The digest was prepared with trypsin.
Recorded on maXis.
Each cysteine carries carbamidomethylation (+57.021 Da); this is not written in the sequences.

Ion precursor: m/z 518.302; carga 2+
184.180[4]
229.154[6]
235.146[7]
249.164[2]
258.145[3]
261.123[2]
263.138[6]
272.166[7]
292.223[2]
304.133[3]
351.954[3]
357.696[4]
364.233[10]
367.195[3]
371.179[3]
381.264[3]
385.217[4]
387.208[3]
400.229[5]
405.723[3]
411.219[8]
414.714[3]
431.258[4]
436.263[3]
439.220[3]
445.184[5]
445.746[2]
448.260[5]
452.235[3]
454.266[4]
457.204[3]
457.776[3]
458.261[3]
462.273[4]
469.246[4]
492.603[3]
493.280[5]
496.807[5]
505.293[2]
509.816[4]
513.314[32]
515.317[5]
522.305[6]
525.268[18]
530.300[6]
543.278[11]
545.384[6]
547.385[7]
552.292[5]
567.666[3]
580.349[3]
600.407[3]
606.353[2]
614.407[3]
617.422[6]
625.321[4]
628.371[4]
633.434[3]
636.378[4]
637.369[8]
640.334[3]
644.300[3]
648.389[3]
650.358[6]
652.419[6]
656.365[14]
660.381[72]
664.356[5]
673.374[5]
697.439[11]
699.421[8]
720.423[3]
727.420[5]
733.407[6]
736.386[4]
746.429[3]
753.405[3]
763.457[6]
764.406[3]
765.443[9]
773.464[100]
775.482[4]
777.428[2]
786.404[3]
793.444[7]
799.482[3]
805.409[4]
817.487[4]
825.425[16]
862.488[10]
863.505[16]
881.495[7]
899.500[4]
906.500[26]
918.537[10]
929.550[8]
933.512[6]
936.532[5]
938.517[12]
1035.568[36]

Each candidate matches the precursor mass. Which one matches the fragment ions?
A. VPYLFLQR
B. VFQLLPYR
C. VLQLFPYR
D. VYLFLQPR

Chosen: D (VYLFLQPR). b and y ions matched: 1 for A, 1 for B, 1 for C and 7 for D.

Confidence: 0.99
Fragment annotation: 235.146 a2; 263.138 b2; 400.229 y3; 513.314 y4; 636.378 b5; 660.381 y5; 746.429 b6-H2O; 773.464 y6; 936.532 y7